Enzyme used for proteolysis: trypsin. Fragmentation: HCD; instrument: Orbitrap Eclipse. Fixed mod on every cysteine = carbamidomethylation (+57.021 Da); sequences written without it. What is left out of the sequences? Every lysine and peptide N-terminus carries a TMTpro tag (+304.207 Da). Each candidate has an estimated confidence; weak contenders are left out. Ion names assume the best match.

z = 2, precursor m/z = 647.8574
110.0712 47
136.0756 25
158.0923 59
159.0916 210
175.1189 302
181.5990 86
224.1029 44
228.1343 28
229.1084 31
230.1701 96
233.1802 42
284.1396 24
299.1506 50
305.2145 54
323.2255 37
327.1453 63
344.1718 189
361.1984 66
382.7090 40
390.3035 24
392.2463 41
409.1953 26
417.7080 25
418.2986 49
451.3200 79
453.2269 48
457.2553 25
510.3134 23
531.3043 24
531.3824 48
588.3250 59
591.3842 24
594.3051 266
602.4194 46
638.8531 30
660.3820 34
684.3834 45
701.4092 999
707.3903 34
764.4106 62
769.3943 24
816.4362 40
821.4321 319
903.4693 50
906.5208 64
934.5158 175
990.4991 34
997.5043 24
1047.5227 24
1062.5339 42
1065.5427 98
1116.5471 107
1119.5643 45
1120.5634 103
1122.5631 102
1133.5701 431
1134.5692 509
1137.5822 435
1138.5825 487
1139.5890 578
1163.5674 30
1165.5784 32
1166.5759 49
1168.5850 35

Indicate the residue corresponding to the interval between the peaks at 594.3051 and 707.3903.
The separation is 113.0852, consistent with leucine or isoleucine (L/I) at residue mass 113.0841.

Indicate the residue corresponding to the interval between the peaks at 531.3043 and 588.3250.
They sit 57.0207 apart, and that matches glycine (G) (residue mass 57.0215).

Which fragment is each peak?
158.0923 is y1-17, 159.0916 is imm W, 175.1189 is y1, 228.1343 is internal LGG, 305.2145 is cleaved tag, 344.1718 is y2-17, 361.1984 is y2, 392.2463 is b1, 457.2553 is y3-17, 531.3043 is y4, 588.3250 is y5, 594.3051 is b3, 638.8531 is p-18(2+), 684.3834 is y6-17, 701.4092 is y6, 707.3903 is b4, 764.4106 is b5, 816.4362 is y7, 821.4321 is b6, 903.4693 is y8, 906.5208 is a7, 934.5158 is b7

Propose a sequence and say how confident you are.
#1 SSDLGGLWR, 0.99

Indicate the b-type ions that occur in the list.
b1, b3, b4, b5, b6 and b7.

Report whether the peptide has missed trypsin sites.
None present.

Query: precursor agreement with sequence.
By calculation the m/z is 647.8574, which means an error of 0.0 ppm.